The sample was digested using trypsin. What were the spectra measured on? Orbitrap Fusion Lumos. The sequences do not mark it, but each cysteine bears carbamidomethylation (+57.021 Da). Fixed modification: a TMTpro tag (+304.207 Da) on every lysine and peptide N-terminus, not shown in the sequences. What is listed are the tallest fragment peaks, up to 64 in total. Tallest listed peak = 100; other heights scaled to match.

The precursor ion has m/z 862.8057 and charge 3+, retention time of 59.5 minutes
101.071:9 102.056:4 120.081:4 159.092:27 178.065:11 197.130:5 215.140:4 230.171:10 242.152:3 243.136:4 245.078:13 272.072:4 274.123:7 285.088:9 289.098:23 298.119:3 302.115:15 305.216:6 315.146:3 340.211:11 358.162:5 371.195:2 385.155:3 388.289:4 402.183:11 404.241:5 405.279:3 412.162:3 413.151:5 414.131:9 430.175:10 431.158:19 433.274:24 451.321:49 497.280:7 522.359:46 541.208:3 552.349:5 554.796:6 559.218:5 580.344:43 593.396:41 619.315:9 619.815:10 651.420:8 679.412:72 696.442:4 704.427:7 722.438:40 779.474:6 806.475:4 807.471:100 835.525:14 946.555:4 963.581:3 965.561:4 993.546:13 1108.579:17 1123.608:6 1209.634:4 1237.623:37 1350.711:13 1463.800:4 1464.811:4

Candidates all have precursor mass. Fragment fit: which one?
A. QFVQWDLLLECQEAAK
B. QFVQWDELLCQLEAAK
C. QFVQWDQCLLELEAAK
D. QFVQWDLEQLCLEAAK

B
Matched ions (b and y): 10 for A, 16 for B, 11 for C and 12 for D.

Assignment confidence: 99%
Interpreted peaks: {"451.321": "y1", "522.359": "y2", "593.396": "y3", "722.438": "y4", "835.525": "y5", "963.581": "y6", "1123.608": "y7", "433.274": "b1", "580.344": "b2", "679.412": "b3", "807.471": "b4", "993.546": "b5", "1108.579": "b6", "1237.623": "b7", "1350.711": "b8", "1463.800": "b9", "704.427": "y4-H2O", "946.555": "y6-NH3", "405.279": "a1", "552.349": "a2", "651.420": "a3", "779.474": "a4", "965.561": "a5", "1209.634": "a7", "215.140": "int EL-CO", "242.152": "int QL", "243.136": "int EL", "245.078": "int DE", "274.123": "int LC", "289.098": "int CQ", "302.115": "int WD", "315.146": "int QW", "358.162": "int DEL", "371.195": "int QLE", "402.183": "int LCQ", "430.175": "int QWD", "431.158": "int WDE", "559.218": "int QWDE", "101.071": "immonium Q", "102.056": "immonium E", "120.081": "immonium F", "159.092": "immonium W", "305.216": "whole tag", "1464.811": "b9 isotope"}